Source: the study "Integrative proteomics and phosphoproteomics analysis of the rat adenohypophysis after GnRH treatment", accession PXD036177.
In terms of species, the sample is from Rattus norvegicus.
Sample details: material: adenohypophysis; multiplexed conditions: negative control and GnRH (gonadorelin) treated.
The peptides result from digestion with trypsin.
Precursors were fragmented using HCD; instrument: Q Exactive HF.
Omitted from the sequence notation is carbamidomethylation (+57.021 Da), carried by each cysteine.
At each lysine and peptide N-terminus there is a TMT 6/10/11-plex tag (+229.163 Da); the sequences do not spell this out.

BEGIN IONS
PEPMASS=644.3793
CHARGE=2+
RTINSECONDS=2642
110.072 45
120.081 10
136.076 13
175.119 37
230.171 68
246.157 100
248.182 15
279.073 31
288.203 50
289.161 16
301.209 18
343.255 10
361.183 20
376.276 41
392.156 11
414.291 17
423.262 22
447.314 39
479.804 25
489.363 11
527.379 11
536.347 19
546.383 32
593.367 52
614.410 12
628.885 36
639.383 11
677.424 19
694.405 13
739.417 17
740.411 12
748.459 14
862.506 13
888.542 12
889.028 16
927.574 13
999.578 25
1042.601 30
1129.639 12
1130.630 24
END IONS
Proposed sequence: ALLSVVDN[Deamidated]AR
Est. probability: 0.99
Mods: deamidation on N8
Precursor mass error: +3.4 ppm
Share of listed intensity explained: 33%
Cleavages seen: 7 of 9
Protein: 5'-3' exonuclease PLD3 (Pld3, Q5FVH2)
Location: 308-317
Protein's organism: Rattus norvegicus
Marked peaks: 175.119: y1, 230.171: tag ion, 246.157: y2, 301.209: b1, 361.183: y3, 414.291: b2, 527.379: b3, 614.410: b4, 927.574: b7, 1042.601: b8